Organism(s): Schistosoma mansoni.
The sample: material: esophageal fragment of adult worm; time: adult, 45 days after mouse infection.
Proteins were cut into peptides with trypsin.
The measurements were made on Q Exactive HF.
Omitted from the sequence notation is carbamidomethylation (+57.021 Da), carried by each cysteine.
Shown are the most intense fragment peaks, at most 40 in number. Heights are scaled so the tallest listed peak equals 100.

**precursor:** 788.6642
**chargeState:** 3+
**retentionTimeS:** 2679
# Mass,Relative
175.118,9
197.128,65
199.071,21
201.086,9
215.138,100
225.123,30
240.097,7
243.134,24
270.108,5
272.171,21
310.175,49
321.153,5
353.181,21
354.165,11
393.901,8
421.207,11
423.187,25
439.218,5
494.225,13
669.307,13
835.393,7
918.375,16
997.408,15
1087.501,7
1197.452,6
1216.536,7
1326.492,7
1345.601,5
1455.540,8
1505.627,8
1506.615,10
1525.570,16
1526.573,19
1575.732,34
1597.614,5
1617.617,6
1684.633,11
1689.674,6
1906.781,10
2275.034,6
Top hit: ELESAAEECEEFRDTEEYK 0.90
Formula: C98H146N24O42S
Precursor mass error: -1.7 ppm
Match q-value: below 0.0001
From protein: Tubulin-specific chaperone A (A0A3Q0KCZ4)
Protein positions: 77-95
Organism: Schistosoma mansoni
Measured neutral mass: 2362.971 Da
Order taken from the database: E1-L2, E3-E8, F12-D14, T15-E16, Y18-K19
Ion assignments: [(201.086, "int AE"), (215.138, "a2+"), (225.123, "b2-H2O+"), (243.134, "b2+"), (310.175, "y2+"), (354.165, "b3-H2O+"), (421.207, "y3-H2O+"), (439.218, "y3+"), (669.307, "y5+"), (1087.501, "y8+"), (1216.536, "y9+"), (1345.601, "y10+"), (1505.627, "y11+"), (1617.617, "y12-NH3+")]